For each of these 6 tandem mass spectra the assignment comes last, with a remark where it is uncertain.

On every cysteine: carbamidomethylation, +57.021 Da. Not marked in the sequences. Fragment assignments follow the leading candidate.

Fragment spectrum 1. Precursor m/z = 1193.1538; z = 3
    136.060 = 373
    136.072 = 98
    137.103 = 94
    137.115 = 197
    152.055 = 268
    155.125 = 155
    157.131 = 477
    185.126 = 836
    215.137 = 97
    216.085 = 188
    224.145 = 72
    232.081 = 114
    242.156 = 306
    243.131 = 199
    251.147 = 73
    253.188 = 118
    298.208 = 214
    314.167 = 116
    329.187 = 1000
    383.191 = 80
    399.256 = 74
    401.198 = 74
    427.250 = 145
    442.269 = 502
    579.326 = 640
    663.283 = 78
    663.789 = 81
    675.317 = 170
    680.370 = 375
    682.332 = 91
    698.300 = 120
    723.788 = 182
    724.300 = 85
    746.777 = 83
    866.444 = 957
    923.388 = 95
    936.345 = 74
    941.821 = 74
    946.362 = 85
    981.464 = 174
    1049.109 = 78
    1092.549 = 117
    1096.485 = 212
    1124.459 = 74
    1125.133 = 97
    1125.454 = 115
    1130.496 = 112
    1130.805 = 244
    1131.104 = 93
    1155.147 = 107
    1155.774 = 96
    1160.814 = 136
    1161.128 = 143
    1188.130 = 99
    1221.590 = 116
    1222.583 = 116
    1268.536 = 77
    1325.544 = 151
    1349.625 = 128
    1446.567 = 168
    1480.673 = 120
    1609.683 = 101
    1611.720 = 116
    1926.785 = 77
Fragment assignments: y1-H2O at 137.115; y1 at 155.125; a2 at 157.131; b2 at 185.126; internal LE-CO at 215.137; y2-H2O at 224.145; y2 at 242.156; internal LE at 243.131; internal HL at 251.147; b3 at 298.208; internal ALE at 314.167; y3 at 329.187; a4 at 399.256; internal ALES at 401.198; b4 at 427.250; y4 at 442.269; y5 at 579.326; y12²⁺ at 663.283; y12²⁺ isotope at 663.789; b12²⁺ at 675.317; y6 at 680.370; b7-H2O at 682.332; y13²⁺ at 746.777; b8 at 866.444; y8 at 981.464; b10 at 1092.549; y9 at 1096.485; b11 at 1221.590; b11 isotope at 1222.583; y11 at 1268.536; y12 at 1325.544; b12 at 1349.625; b13 at 1480.673; b14 at 1609.683
Call: IALESEGR[+10.0083]PEEQMESDNCS[+79.9663]GGDDDWTHLSSK[+8.0142]
Confidence: tentative
Other candidates: IALESEGR[+10.0083]PEEQMES[+79.9663]DNCSGGDDDWTHLSSK[+8.0142] (doubtful)
Too few site-determining ions to place the modification firmly.

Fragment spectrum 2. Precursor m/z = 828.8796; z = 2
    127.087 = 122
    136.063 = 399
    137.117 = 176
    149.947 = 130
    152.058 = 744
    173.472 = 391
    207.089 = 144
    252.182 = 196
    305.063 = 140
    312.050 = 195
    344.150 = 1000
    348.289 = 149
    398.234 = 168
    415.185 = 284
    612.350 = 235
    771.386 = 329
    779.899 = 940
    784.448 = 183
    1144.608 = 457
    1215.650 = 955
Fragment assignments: none made
Call: unknown

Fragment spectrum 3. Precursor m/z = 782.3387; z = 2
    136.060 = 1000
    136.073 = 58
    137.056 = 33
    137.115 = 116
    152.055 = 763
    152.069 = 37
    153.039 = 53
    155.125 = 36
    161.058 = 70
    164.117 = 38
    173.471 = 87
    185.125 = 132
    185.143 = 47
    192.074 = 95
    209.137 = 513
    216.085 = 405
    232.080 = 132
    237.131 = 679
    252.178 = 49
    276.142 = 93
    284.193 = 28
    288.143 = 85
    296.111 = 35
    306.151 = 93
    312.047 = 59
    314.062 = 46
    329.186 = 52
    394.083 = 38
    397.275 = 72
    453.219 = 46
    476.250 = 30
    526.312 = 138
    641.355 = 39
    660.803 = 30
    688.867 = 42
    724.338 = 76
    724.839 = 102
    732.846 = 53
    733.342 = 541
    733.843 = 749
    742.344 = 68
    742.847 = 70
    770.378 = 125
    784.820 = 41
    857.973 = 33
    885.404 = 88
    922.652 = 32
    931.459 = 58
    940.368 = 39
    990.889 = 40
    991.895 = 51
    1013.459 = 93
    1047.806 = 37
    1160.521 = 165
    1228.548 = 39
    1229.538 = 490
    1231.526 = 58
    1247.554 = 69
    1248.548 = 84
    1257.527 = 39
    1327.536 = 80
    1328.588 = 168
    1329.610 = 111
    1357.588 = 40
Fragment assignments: y1 at 185.125; a2 at 209.137; b2 at 237.131; y2 at 284.193; b3-H3PO4 at 306.151; y3 at 397.275; b4-H3PO4 at 453.219; y4 at 526.312; y5 at 641.355; precursor-H3PO4²⁺ at 733.342; precursor-H3PO4²⁺ isotope at 733.843; y6 at 770.378; y7 at 885.404; b8-H3PO4 at 940.368; y8 at 1013.459; y9 at 1160.521; y10-H3PO4 at 1229.538; y10 at 1327.536; y11-H3PO4 at 1328.588; y11-H3PO4 isotope at 1329.610
Call: HVS[+79.9663]FQDEDEIVR[+10.0083]
Confidence: confident
Other candidates: n/a
Formula: C57[13C]6H97N14[15N]4O26P

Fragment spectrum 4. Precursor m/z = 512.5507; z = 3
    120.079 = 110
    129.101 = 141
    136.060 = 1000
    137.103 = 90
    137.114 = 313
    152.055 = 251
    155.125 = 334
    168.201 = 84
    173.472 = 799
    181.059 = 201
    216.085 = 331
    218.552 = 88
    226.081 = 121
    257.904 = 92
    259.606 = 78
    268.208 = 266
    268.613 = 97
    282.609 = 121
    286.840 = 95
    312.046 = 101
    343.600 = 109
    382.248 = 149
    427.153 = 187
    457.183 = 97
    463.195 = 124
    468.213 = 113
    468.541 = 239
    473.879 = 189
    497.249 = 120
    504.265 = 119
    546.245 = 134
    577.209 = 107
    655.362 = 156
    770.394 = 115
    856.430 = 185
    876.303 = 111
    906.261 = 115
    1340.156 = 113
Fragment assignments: Imm-F at 120.079; y1-H2O at 137.114; y1 at 155.125; b2-NH3 at 226.081; y2 at 268.208; b5-H2O²⁺ at 282.609; y3 at 382.248; b4-H2O at 427.153; y9-H3PO4²⁺ at 497.249; y9²⁺ at 546.245; y6-H3PO4 at 655.362; y8-H3PO4 at 856.430
Call: QNSDHSNGS[+79.9663]FNLK[+8.0142]
Confidence: leaning
Other candidates: QNSDHS[+79.9663]NGSFNLK[+8.0142] (doubtful)
Too few site-determining ions to place the modification firmly.

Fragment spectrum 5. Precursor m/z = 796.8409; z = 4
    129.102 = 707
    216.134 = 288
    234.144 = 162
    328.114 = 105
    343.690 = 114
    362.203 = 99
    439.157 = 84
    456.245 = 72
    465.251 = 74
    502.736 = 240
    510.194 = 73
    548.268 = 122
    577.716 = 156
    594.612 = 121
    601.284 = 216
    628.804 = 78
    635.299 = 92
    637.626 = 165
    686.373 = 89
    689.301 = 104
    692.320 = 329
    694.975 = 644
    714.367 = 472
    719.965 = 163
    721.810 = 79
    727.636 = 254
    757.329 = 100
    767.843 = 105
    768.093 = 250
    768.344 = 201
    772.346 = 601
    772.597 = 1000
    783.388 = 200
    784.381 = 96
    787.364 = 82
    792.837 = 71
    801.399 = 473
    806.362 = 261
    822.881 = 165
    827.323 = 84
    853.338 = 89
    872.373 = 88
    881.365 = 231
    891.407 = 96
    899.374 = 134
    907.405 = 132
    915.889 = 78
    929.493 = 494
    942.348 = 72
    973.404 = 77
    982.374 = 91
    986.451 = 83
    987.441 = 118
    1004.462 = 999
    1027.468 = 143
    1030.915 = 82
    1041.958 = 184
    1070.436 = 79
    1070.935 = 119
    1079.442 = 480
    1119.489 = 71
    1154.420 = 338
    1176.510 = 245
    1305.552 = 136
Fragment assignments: y1-H2O at 129.102; y2-H2O at 216.134; y2 at 234.144; internal PDD at 328.114; y3 at 362.203; internal HEGD at 439.157; b8-H3PO4²⁺ at 465.251; y10²⁺ at 502.736; y5 at 548.268; b5-H3PO4 at 601.284; b11-H3PO4²⁺ at 628.804; y6 at 635.299; y7 at 692.320; b6-H3PO4 at 714.367; y21³⁺ at 719.965; y14²⁺ at 721.810; b19³⁺ at 727.636; y15²⁺ at 757.329; precursor-H3PO4⁴⁺ at 772.346; precursor-H3PO4⁴⁺ isotope at 772.597; b14-H3PO4²⁺ at 787.364; b7-H3PO4 at 801.399; y8 at 806.362; b15-H3PO4²⁺ at 822.881; y17²⁺ at 872.373; b7-H2O at 881.365; b16-H3PO4²⁺ at 891.407; b7 at 899.374; y9 at 907.405; y18²⁺ at 915.889; b8-H3PO4 at 929.493; y19²⁺ at 973.404; y10-H2O at 986.451; y10-NH3 at 987.441; y10 at 1004.462; b8 at 1027.468; y20²⁺ at 1030.915; b19-H3PO4²⁺ at 1041.958; y21-H2O²⁺ at 1070.436; y21-NH3²⁺ at 1070.935; y21²⁺ at 1079.442; y11 at 1119.489; y12 at 1176.510; y13 at 1305.552
Call: FRNNS[+79.9663]LSKPDDSTEAHEGDPTNGSGEQSK
Confidence: confident
Other candidates: n/a
Formula: C125H195N40O56P

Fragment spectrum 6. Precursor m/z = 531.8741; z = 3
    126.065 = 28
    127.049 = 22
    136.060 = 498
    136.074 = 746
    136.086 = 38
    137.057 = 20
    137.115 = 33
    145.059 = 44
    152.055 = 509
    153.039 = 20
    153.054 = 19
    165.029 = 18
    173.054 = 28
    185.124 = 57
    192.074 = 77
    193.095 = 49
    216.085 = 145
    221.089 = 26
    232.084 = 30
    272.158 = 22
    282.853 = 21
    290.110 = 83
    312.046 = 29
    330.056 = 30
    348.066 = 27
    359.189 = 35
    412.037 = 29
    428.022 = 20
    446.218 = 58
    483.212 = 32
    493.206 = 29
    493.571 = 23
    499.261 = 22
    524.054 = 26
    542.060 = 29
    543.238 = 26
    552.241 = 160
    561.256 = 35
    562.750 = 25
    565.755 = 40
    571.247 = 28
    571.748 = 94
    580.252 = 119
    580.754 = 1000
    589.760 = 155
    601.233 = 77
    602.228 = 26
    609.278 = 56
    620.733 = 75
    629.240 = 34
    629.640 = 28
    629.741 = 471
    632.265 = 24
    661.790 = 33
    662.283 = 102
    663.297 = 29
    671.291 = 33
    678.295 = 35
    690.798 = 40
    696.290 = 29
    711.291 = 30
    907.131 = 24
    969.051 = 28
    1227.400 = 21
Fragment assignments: Imm-Y at 136.074; a2 at 145.059; b2 at 173.054; y1 at 185.124; internal GY-CO at 193.095; internal GY at 221.089; y2 at 272.158; y3 at 359.189; y4 at 446.218; y10-H3PO4²⁺ at 552.241; y11-H3PO4²⁺ at 580.754; y10²⁺ at 601.233; y5 at 609.278; y11-H2O²⁺ at 620.733; y11²⁺ at 629.741; y12-H3PO4²⁺ at 662.283; y6-H3PO4 at 678.295; y13-H3PO4²⁺ at 690.798; y12²⁺ at 711.291
Call: DGYGGSR[+10.0083]DS[+79.9663]YSSSR[+10.0083]
Confidence: tentative
Other candidates: DGYGGS[+79.9663]R[+10.0083]DSYSSSR[+10.0083] (tentative)
Too few site-determining ions to place the modification firmly.

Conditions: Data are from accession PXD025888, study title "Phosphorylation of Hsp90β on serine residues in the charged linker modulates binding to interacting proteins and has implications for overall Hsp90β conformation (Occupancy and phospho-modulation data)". The sample was prepared from Homo sapiens. Source instrument: Orbitrap Fusion.